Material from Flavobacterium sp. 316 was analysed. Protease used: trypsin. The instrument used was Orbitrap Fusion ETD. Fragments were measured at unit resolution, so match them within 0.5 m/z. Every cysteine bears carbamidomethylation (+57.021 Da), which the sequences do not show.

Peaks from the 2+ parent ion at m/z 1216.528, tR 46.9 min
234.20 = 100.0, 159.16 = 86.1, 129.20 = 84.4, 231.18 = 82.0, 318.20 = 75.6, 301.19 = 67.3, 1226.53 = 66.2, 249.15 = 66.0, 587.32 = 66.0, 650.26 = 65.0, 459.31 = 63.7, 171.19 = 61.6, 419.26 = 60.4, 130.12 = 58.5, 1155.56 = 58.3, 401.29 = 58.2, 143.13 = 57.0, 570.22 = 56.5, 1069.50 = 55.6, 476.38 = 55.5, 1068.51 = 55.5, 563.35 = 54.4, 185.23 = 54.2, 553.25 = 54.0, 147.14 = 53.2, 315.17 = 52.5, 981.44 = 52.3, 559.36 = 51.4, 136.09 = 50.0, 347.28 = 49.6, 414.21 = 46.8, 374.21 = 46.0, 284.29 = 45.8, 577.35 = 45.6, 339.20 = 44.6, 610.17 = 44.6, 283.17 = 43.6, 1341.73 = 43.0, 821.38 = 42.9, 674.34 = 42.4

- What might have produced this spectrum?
  GLM[Oxidation]TWSVNWDASSCGNSSELSK
Confidence: almost certain, 99%

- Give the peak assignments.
  234.20	y2
159.16	W immonium
129.20	y1-H2O
318.20	b3
1226.53	y12
587.32	b5-H2O
650.26	y6
171.19	b2
419.26	b4
1155.56	y11
401.29	b4-H2O
143.13	a2
476.38	y4
1068.51	y10
563.35	y5
147.14	y1
981.44	y9
347.28	y3
577.35	a5
1341.73	y13
821.38	y8 or y15 2+
674.34	b6-H2O

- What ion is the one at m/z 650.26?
  Peak at m/z 650.26, assigned y6: the last 6 residues (SSELSK), charge 1+.

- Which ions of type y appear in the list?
  y1, y2, y3, y4, y5, y6, y9, y10, y11, y12 and y13.

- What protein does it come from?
  chitinase (NU08_0560, A0A444W5N3, Flavobacterium anhuiense), residues 1453 to 1474; the same sequence is also encoded elsewhere (other genes: 2).